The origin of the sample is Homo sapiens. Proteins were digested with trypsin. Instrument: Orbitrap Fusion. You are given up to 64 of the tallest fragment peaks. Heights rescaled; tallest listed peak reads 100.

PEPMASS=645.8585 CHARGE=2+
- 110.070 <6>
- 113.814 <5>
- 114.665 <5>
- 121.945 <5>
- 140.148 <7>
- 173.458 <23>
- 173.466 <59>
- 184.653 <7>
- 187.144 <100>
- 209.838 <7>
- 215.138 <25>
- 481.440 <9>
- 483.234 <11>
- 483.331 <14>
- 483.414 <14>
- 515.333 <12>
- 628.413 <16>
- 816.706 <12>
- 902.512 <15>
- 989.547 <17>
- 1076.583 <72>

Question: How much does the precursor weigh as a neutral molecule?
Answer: The calculation (m/z − 1.00728) × 2 returns 1289.702 Da.

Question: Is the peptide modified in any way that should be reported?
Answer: Modified: yes (carboxymethylation on C5).

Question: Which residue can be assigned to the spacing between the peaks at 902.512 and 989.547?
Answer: Difference 87.035, in line with serine (S) (residue mass 87.032).

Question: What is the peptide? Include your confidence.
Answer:
1. TLSSC[Carboxymethyl]LLNLIR (0.99)

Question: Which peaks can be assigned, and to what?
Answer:
- a2, 187.144
- b2, 215.138
- y4, 515.333
- y5, 628.413
- y7, 902.512
- y8, 989.547
- y9, 1076.583

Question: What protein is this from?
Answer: Exocyst complex component 6 (EXOC6, Q8TAG9), residues 528 to 538.

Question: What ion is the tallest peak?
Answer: What appears at m/z 187.144 is a2, namely the first 2 residues (TL), charge 1+, minus CO.

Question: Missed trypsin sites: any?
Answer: No missed sites.